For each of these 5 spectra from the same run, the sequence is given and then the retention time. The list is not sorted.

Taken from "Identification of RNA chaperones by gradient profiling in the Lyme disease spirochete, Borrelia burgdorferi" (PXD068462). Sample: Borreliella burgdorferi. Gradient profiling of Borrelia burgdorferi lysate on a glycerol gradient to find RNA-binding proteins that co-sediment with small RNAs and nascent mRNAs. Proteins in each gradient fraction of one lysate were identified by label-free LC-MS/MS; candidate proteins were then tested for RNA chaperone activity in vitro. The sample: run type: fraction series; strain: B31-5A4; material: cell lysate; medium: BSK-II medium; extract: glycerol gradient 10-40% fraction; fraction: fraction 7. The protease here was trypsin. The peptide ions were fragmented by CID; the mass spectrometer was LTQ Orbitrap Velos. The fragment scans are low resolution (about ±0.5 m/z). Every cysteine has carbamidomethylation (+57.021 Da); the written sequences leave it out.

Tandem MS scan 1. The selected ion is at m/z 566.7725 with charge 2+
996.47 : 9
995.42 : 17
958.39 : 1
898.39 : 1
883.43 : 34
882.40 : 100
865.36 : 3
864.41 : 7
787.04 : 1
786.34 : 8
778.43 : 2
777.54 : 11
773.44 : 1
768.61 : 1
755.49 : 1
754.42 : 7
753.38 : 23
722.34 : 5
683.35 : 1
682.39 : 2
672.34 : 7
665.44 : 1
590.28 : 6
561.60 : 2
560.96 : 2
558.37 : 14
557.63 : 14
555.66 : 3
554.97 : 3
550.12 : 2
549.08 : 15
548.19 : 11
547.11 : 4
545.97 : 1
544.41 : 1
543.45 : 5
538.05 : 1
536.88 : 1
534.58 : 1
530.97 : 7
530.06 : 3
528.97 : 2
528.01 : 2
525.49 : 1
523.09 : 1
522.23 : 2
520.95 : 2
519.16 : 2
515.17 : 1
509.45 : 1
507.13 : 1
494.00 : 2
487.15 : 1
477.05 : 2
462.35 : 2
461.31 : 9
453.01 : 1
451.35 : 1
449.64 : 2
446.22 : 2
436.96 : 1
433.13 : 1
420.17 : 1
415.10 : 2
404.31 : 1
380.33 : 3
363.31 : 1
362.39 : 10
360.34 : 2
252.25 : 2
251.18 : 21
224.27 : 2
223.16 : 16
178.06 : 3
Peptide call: HIEYETANR
Conf.: very high
Peak assignments:
y4	461.31
y5	590.28
y6	753.38
y7	882.40
y8	995.42
b2	251.18
b3	380.33
b5	672.34
y7-18	864.41
a2	223.16
precursor-18(2+)	557.63
y4 iso1	462.35
y6 iso1	754.42
y7 iso1	883.43
y8 iso1	996.47
Recorded at 31.5 min

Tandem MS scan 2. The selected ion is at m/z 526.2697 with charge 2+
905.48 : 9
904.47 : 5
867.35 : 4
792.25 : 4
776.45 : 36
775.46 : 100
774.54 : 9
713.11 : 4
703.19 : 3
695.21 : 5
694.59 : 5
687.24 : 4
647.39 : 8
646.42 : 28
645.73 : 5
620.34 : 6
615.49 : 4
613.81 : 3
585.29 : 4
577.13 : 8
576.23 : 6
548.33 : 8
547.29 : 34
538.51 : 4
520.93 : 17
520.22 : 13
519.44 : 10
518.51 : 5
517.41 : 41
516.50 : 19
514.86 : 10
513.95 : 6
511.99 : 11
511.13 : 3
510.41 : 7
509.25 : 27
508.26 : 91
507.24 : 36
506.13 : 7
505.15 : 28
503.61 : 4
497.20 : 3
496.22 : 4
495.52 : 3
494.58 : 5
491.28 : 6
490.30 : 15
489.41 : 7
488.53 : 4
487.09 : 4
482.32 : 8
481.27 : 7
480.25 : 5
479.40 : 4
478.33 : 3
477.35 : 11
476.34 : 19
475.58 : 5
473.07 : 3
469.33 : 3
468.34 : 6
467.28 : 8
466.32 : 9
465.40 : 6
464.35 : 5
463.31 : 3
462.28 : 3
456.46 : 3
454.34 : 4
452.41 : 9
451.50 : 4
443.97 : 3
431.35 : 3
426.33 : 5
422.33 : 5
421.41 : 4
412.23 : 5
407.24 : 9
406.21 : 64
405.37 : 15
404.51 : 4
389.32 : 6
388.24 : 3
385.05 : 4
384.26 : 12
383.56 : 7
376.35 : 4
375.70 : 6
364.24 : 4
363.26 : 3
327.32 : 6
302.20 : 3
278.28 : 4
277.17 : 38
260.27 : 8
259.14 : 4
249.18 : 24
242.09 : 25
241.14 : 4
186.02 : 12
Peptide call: FEEVASEIK
Conf.: very high
Peak assignments:
y2	260.27
y3	389.32
y4	476.34
y5	547.29
y6	646.42
y7	775.46
y8	904.47
b2	277.17
b3	406.21
b4	505.15
b5	576.23
b8	905.48
b2-18	259.14
a2	249.18
precursor-18(2+)	517.41
b3 iso1	407.24
b4 iso1	506.13
y5 iso1	548.33
y6 iso1	647.39
y7 iso1	776.45
Recorded at 47.6 min

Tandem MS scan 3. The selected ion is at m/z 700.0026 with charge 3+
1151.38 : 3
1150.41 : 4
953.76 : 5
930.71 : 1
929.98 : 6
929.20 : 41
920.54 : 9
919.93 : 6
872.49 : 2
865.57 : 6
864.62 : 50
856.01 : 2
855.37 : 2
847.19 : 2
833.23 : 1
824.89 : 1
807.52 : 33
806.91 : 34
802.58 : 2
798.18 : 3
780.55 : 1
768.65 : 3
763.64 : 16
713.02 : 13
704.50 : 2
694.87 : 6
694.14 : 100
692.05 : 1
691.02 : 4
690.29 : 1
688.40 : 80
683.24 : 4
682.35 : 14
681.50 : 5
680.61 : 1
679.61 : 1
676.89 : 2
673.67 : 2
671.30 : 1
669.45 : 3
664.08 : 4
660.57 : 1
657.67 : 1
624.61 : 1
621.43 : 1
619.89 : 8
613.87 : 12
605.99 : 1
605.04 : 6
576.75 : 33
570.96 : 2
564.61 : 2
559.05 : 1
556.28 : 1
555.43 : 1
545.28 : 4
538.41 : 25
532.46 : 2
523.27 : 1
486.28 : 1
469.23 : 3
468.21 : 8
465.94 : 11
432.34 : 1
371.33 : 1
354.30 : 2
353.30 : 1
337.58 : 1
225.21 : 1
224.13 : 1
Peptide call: QIEDSTSEYDKEKLQER
Conf.: very high
Peak assignments:
y4	545.28
y6	802.58
y7(2+)	465.94
y9(2+)	605.04
y10(2+)	669.45
y11(2+)	713.02
y12(2+)	763.64
y13(2+)	806.91
y13(3+)	538.41
y14(2+)	864.62
y14(3+)	576.75
y15(2+)	929.20
y15(3+)	619.89
y14-18(2+)	855.37
y15-18(2+)	919.93
y15-18(3+)	613.87
b3-17	354.30
b4-18	468.21
b10-18	1150.41
precursor-18(3+)	694.14
b10-18 iso1	1151.38
Recorded at 39.4 min

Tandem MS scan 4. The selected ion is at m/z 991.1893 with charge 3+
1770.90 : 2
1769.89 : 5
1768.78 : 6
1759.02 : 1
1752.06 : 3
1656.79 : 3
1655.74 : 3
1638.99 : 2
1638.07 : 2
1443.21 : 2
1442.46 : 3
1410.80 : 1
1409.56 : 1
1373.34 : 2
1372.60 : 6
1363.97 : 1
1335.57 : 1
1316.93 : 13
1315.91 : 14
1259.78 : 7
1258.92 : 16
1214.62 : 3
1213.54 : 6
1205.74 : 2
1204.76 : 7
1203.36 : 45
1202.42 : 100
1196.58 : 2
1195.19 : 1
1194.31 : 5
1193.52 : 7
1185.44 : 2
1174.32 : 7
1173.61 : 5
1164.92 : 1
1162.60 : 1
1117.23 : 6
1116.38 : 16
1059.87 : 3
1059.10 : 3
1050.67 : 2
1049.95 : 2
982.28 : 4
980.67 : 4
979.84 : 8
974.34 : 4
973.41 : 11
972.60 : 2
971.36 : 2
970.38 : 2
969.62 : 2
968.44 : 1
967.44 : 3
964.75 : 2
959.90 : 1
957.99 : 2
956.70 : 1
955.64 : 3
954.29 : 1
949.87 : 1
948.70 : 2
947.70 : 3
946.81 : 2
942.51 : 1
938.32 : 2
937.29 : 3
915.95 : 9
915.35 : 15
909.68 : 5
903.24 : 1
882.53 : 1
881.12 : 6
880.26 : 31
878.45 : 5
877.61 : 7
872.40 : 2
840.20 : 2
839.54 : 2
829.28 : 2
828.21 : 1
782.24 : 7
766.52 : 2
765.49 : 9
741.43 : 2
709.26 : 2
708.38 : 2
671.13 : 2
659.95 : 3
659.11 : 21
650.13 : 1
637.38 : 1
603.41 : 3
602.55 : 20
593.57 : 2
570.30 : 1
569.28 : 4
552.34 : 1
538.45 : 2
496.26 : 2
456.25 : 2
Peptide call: VEINIGDNENDPVFVIPDILPHLDRK
Conf.: very high
Peak assignments:
y6	765.49
y8(2+)	496.26
y10(2+)	602.55
y11(2+)	659.11
y12(2+)	708.38
y13(2+)	782.24
y15(2+)	880.26
y18(2+)	1059.10
y19(2+)	1116.38
y20(2+)	1173.61
y21(2+)	1202.42
y22(2+)	1258.92
y23(2+)	1315.91
y23(3+)	877.61
y24(3+)	915.35
b5	569.28
b11	1213.54
b15	1655.74
b16	1768.78
y8-18	973.41
b9-17	967.44
b5 iso1	570.30
y6 iso1	766.52
b9-17 iso1	968.44
y8-18 iso1	974.34
b11 iso1	1214.62
b15 iso1	1656.79
b16 iso1	1769.89
Recorded at 94.6 min

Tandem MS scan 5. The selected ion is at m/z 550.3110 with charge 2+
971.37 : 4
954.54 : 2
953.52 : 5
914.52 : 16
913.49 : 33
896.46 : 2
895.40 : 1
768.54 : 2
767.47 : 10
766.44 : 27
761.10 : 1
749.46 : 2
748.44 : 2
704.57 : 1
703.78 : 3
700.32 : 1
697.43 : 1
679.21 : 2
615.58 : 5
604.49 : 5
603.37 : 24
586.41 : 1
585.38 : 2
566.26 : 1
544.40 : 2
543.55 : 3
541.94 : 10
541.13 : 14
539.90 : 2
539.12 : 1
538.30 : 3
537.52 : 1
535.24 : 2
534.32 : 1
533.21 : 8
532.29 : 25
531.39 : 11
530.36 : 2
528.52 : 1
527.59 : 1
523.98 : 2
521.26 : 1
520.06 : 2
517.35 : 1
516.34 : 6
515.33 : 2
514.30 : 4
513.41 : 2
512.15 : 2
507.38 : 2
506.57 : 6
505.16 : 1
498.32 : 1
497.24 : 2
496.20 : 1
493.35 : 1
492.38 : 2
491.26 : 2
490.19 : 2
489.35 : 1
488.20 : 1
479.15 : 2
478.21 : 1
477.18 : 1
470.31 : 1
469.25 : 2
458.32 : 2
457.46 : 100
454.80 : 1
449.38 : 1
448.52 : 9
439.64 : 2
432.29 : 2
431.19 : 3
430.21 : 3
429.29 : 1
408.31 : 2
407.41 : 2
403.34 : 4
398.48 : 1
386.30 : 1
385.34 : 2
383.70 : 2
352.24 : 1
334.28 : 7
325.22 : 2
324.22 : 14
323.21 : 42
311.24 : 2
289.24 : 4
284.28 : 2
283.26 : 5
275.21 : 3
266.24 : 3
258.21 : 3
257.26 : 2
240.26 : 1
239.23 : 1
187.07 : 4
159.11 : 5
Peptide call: SVFYSIKQK
Conf.: very high
Peak assignments:
y2	275.21
y3	403.34
y4	516.34
y5	603.37
y6	766.44
y7	913.49
y7(2+)	457.46
b2	187.07
b3	334.28
b4	497.24
b8	953.52
y2-17	258.21
y3-18	385.34
y5-18	585.38
y7-17	896.46
y7-18(2+)	448.52
a2	159.11
a4	469.25
precursor-18(2+)	541.13
y4 iso1	517.35
y5 iso1	604.49
y6 iso1	767.47
y7 iso1	914.52
b8 iso1	954.54
Recorded at 47.3 min